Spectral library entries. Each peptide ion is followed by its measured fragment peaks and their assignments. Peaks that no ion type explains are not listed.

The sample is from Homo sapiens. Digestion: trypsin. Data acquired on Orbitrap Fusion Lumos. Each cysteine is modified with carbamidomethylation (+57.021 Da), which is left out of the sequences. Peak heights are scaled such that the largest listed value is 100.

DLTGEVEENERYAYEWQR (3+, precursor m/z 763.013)
[
175.119 (8) (y1)
201.124 (100) (a2)
229.118 (30) (b2)
245.129 (13) (y3++)
288.120 (14) (int. TGE)
489.257 (10) (y3)
772.353 (30) (y11++)
836.874 (48) (y12++)
886.405 (57) (y13++)
950.926 (26) (y14++)
979.439 (90) (y15++)
1015.468 (10) (y7)
1020.957 (10) (y16-H2O++)
1029.963 (98) (y16++)
]
P(correct): 99%

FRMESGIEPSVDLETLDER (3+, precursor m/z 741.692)
[
304.161 (67) (y2)
399.187 (33) (int. PSVD)
633.320 (30) (y5)
637.316 (11) (y11++)
708.313 (32) (b6)
762.359 (36) (y6)
793.402 (30) (a7)
821.398 (41) (b7)
875.448 (25) (y7)
922.444 (27) (a8)
950.441 (100) (b8)
990.472 (41) (y8)
1089.541 (28) (y9)
1176.577 (21) (y10)
1273.627 (20) (y11)
]
P(correct): 99%